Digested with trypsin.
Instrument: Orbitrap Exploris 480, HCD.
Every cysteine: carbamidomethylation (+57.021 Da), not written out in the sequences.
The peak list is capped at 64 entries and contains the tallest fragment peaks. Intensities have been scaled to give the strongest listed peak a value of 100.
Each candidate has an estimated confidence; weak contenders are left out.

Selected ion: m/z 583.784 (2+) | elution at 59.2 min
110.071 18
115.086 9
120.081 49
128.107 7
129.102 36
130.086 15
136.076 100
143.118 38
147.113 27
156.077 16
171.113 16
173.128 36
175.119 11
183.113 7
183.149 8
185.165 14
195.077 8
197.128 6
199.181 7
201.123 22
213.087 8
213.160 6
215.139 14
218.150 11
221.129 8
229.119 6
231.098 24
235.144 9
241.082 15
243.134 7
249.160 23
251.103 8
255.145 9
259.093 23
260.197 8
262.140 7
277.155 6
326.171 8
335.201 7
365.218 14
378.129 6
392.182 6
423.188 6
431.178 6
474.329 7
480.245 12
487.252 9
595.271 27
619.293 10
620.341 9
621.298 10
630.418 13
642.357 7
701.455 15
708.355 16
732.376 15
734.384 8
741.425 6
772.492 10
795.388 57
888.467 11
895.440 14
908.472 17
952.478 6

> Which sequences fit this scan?
#1 EEISIDDFAK (confidence 99%)

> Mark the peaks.
120.081 imm F
129.102 y1-H2O
130.086 y1-NH3
147.113 y1
201.123 y2-NH3
218.150 y2
231.098 a2
241.082 b2-H2O
259.093 b2
365.218 y3
378.129 DDF internal
431.178 SIDD internal
480.245 y4
595.271 y5
708.355 y6
795.388 y7
908.472 y8
Probable second peptide in the scan: KKDDPIDYAAGVTLLK, charge 3, m/z 582.99; its peaks: y2 260.197, y4 474.329, b4 487.252, y6 630.418, y7 701.455, y8 772.492